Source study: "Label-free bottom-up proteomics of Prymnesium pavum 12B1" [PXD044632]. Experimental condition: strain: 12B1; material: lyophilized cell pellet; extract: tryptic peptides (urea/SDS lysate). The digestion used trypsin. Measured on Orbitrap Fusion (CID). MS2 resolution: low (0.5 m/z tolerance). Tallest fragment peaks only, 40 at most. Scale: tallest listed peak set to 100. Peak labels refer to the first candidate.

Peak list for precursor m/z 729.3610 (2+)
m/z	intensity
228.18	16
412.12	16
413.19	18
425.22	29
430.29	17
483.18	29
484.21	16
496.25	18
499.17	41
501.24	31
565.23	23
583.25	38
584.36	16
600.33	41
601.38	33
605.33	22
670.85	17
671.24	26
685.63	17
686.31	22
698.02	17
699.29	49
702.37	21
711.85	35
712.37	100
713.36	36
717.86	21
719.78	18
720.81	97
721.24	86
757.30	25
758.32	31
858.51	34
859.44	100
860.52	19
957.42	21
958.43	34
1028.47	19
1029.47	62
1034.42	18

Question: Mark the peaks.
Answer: 425.22 y3 +SYR, 496.25 y4 +A, 583.25 y5 +S, 757.30 y7 +SS, 858.51 y8 +T, 957.42 y9 +V, 1028.47 y10 +A, 430.29 b5, 501.24 b6 +A, 600.33 b7 +V, 565.23 y5-H2O, 228.18 b3-H2O, 412.12 b5-H2O, 413.19 b5-NH3, 483.18 b6-H2O, 720.81 parent-H2O++, 584.36 y5 isotope

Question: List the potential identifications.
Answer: TSGALAVTSSSASYR
Confidence in the match: very high, 99%

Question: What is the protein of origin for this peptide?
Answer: Acetylornithine transaminase (AB1Y20_020164, A0AB34JWT8), residues 159 to 173.